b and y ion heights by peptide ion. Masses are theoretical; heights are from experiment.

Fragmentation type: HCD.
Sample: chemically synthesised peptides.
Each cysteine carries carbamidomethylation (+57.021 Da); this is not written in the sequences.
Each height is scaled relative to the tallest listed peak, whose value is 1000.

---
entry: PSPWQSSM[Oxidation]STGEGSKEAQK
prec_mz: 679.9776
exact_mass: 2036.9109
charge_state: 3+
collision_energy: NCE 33
mz_array: [147.1128,185.0921,275.1714,282.1448,346.2085,374.2034,438.7247,467.2354,468.2242,475.2511,517.7593,561.2753,596.2827,603.3461,634.7930,678.3090,683.3148,721.8250,747.3995,770.3468,785.8543,878.8940,917.3822,927.4203,933.4636,946.4100,970.9363,1034.5112,1121.5433,1268.5787,1355.6107,1442.6428,1570.7013]
intensity_array: [396,824,121,55,330,253,44,165,209,308,187,165,286,154,143,198,143,659,846,110,593,538,44,780,1000,44,220,330,352,99,66,143,55]
ion: ["y1","b2","y2","b3","y3","y7++","y8++","y9++","b4","y4","y10++","y11++","b5","y5","y12++","y13++","b6","y14++","y7","b7","y15++","y16++","b8","y17++","y9","b18++","y18++","y10","y11","y12","y13","y14","y15"]

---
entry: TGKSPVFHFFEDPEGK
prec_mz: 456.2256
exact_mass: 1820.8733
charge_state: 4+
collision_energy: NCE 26
mz_array: [147.1128,159.0764,204.1343,215.6185,236.1317,273.1319,285.6659,287.1714,333.1768,334.5116,374.2034,426.5486,427.7296,430.2296,471.2562,483.5663,501.2638,545.2566,570.3246,574.2825,574.7980,626.7853,639.3193,674.2991,696.8328,717.3930,768.3619,821.3676,854.4519,968.4360]
intensity_array: [80,40,380,680,100,20,20,70,180,10,300,20,250,1000,130,10,290,110,60,20,500,90,440,60,450,70,40,50,50,70]
ion: ["y1","b2","y2","y4++","b5++","y5++","b6++","b3","y3","b9+++","b4","b11+++","b8++","y4","b5","y12+++","b9++","y5","b6","y15+++","b10++","y10++","b11++","y6","b12++","b7","y13++","y7","b8","y8"]

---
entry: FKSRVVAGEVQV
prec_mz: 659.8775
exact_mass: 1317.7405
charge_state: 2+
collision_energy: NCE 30
mz_array: [118.0863,246.1448,276.1707,345.2133,423.2532,487.7745,531.2773,537.3087,601.3380,602.3144,618.3722,717.4406,788.4777,845.4992,974.5418,1043.5844,1073.6102,1201.6688]
intensity_array: [30,490,80,120,30,610,30,710,1000,50,40,210,230,100,880,120,960,60]
ion: ["y1","y2","b2","y3","b8++","b9++","y5","b10++","b11++","y6","b5","b6","b7","b8","b9","y10","b10","b11"]

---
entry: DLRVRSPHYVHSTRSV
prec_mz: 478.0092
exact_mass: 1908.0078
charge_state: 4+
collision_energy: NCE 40
mz_array: [118.0863,205.1183,229.1183,320.6981,321.1824,343.6826,361.2194,364.2141,375.5368,385.2194,393.2169,412.7405,454.2459,462.2671,481.2700,484.2878,543.2780,549.2991,562.8016,612.3358,640.3889,680.8653,686.3580,774.9052,785.4265,824.4737,948.4897,961.5327]
intensity_array: [50,20,20,40,50,250,40,40,10,30,20,20,20,160,800,30,30,1000,450,220,20,20,310,10,60,20,30,10]
ion: ["y1","y2","b2","b5++","b8+++","y6++","y3","b6++","b9+++","b3","y7++","b7++","b11+++","y4","b8++","b4","y9++","y5","b9++","b10++","b5","b11++","y6","b13++","y7","b7","y8","b8"]

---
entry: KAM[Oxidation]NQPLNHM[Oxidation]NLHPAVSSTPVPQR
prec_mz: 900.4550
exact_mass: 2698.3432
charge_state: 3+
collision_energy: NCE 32
mz_array: [175.1190,347.1747,400.2303,461.2177,525.7611,569.8144,589.2762,596.3515,599.2788,638.3439,656.3003,697.3992,712.8423,751.9073,781.3718,784.4312,799.4131,825.4250,829.8981,865.4167,871.4632,893.9545,913.4560,914.9509,950.9760,970.5316,1007.5180,1041.5687,1050.5149,1056.0443,1120.0736,1138.6215,1150.5674,1177.0951,1275.6804,1388.7645,1424.6774,1502.8074,1561.7362]
intensity_array: [40,20,70,10,20,60,50,120,20,60,60,40,70,20,150,60,20,40,10,30,170,40,30,10,20,110,20,90,20,170,10,1000,10,20,90,10,10,30,10]
ion: ["y1","b3","y3","b4","b9++","y11++","b5","y5","b10++","y12++","b11++","y6","b12++","y14++","b13++","y7","b7","y15++","b14++","b15++","y8","y16++","b8","b16++","y17++","y9","y18++","y10","b9","y19++","y20++","y11","b21++","y21++","y12","y13","b12","y14","b13"]

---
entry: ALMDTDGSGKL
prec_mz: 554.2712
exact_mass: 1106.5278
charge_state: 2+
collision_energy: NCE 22
mz_array: [132.1019,185.1284,260.1969,316.1689,317.2183,404.2504,431.1959,461.2718,462.2106,488.7238,518.7526,532.2435,576.2988,647.2705,677.3464,791.3240,792.3734,923.4139,976.4404,1036.4979]
intensity_array: [40,450,20,70,20,20,50,60,350,70,100,40,80,20,140,20,430,1000,60,20]
ion: ["y1","b2","y2","b3","y3","y4","b4","y5","y9++","b10++","y10++","b5","y6","b6","y7","b8","y8","y9","b10","y10"]

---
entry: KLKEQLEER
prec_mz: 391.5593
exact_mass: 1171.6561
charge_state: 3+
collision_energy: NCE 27
mz_array: [175.1190,242.1863,250.1656,273.6477,304.1616,370.2813,370.7369,433.2041,466.2458,499.7795,522.7878,546.2882,627.3824,674.3468,803.3893,931.4843]
intensity_array: [230,140,20,40,230,10,10,640,430,20,1000,390,30,110,320,10]
ion: ["y1","b2","b4++","y4++","y2","b3","b6++","y3","y7++","b8++","y8++","y4","b5","y5","y6","y7"]

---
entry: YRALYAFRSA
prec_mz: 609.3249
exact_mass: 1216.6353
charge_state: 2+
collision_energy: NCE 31
mz_array: [177.0870,320.1717,333.1881,480.2565,504.2929,521.2851,527.7933,551.2936,564.8011,667.3562,714.3569,738.3933,827.4410,885.4617,898.4781]
intensity_array: [140,220,40,110,90,590,90,260,140,190,420,400,350,270,1000]
ion: ["y2","b2","y3","y4","b4","b8++","y9++","y5","b9++","b5","y6","b6","y7","b7","y8"]

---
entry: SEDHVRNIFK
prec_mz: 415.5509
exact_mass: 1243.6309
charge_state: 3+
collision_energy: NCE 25
mz_array: [147.1128,217.0819,294.1812,332.1089,339.2083,362.6723,388.7425,419.6937,457.2720,469.1678,476.2358,514.7855,521.3082,549.7700,579.3067,677.4093,776.4777,838.3802,951.4643]
intensity_array: [130,190,60,30,50,20,90,140,310,30,210,1000,10,90,290,20,20,20,20]
ion: ["y1","b2","y2","b3","y5++","b6++","y6++","b7++","y7++","b4","b8++","y8++","y4","b9++","y9++","y5","y6","b7","b8"]

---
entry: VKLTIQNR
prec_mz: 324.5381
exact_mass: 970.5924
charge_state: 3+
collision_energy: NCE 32
mz_array: [175.1190,228.1707,289.1619,341.2547,417.2205,436.7693,442.3024,530.3045,631.3522,744.4363]
intensity_array: [1000,60,240,40,570,640,100,70,170,110]
ion: ["y1","b2","y2","b3","y3","y7++","b4","y4","y5","y6"]

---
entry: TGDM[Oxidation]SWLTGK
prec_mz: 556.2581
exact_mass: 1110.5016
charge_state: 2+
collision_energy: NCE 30
mz_array: [147.1128,159.0764,204.1343,274.1034,305.1819,418.2660,419.7100,421.1388,477.2235,505.7342,508.1708,604.3453,691.3774,694.2501,807.3342,838.4128,953.4397,1010.4612]
intensity_array: [180,390,650,390,1000,400,140,140,110,110,50,280,680,60,50,300,330,320]
ion: ["y1","b2","y2","b3","y3","y4","y7++","b4","y8++","y9++","b5","y5","y6","b6","b7","y7","y8","y9"]

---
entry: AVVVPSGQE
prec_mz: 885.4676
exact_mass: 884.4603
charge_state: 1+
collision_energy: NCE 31
mz_array: [171.1128,270.1812,276.1190,333.1405,369.2496,420.1725,517.2253,616.2937]
intensity_array: [110,440,20,50,60,50,1000,120]
ion: ["b2","b3","y2","y3","b4","y4","y5","y6"]